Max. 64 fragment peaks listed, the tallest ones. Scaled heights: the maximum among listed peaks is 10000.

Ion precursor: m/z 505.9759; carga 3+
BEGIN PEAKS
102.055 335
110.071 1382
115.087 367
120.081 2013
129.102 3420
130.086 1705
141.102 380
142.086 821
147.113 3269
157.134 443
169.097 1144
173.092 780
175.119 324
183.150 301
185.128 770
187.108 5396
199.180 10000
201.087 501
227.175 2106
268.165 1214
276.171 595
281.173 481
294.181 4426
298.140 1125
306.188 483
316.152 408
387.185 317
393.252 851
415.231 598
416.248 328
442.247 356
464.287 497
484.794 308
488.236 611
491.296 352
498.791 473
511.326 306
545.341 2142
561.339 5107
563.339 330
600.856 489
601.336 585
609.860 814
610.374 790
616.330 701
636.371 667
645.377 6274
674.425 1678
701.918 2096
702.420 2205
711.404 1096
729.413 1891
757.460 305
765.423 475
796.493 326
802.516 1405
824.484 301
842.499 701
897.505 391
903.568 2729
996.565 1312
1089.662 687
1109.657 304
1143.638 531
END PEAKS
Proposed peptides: {"IIAEK[Carboxymethyl]TKIPAVFK": "likely"}
Neutral mass: 1514.906 Da
Peaks accounted for:
BEGIN PEAKS
102.055 335 Imm-E
110.071 1382 n/a
115.087 367 n/a
120.081 2013 Imm-F
129.102 3420 y1-18
130.086 1705 y1-17
141.102 380 internal-PA-28
142.086 821 n/a
147.113 3269 y1
157.134 443 internal-IA-28
169.097 1144 internal-PA
173.092 780 internal-AE-28
175.119 324 n/a
183.150 301 n/a
185.128 770 internal-IA
187.108 5396 n/a
199.180 10000 a2
201.087 501 internal-AE
227.175 2106 b2
268.165 1214 internal-PAV
276.171 595 y2-18
281.173 481 y5^2+
294.181 4426 y2
298.140 1125 internal-EK[Carboxymethyl]-18
306.188 483 n/a
316.152 408 internal-EK[Carboxymethyl]
387.185 317 internal-AEK[Carboxymethyl]
393.252 851 y3
415.231 598 internal-PAVF
416.248 328 internal-K[Carboxymethyl]TK
442.247 356 n/a
464.287 497 y4
484.794 308 n/a
488.236 611 internal-AEK[Carboxymethyl]T
491.296 352 n/a
498.791 473 n/a
511.326 306 n/a
545.341 2142 y9^2+
561.339 5107 y5
563.339 330 n/a
600.856 489 y10-18^2+
601.336 585 n/a
609.860 814 y10^2+
610.374 790 n/a
616.330 701 n/a
636.371 667 y11-18^2+
645.377 6274 y11^2+
674.425 1678 y6
701.918 2096 y12^2+
702.420 2205 y12^2+ M+1
711.404 1096 n/a
729.413 1891 n/a
757.460 305 n/a
765.423 475 n/a
796.493 326 n/a
802.516 1405 y7
824.484 301 b7-18
842.499 701 b7
897.505 391 n/a
903.568 2729 y8
996.565 1312 n/a
1089.662 687 y9
1109.657 304 n/a
1143.638 531 n/a
END PEAKS

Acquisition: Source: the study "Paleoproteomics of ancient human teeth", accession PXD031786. Source species: Homo sapiens. Conditions of this sample: material: ancient tooth. Protease: trypsin. Which instrument? Orbitrap Exploris 480.